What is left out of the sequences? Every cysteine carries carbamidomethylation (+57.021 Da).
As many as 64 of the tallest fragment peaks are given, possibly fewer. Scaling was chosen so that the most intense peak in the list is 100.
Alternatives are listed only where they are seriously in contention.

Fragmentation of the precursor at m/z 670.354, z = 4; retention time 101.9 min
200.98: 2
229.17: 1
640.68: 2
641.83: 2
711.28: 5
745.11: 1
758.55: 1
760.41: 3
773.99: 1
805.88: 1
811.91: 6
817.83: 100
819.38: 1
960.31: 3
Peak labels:
- 960.31: y18^2
- 640.68: y18^3
- 711.28: y20^3
- 817.83: y23^3
- 229.17: b2
- 760.41: b7
Assignment: DIDGFLVGGASLKPEFHNIVNVHSL (60%)
Observed mass: 2677.387 Da

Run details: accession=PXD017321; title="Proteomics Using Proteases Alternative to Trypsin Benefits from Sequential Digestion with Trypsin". The sample was prepared from Schizosaccharomyces pombe OY26. The study compares proteases alternative to trypsin (elastase, AspN, GluC, chymotrypsin, proteinase K), alone or in sequential digestion with trypsin, for protein identification and sequence coverage in fission yeast whole cell lysates. The runs deposited here are replicate digests of one lysate with AspN or GluC. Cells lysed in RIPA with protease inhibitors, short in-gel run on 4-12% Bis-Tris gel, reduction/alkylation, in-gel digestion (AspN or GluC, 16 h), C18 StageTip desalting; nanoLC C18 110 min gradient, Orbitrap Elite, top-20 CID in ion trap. Experimental condition: strain: oy26; material: whole cell lysate; extract: in-gel digest with AspN. The proteins were cleaved with Asp-N. Note that the data were acquired on LTQ Orbitrap Elite with CID fragmentation. Expect fragment mass errors of up to 0.5 m/z.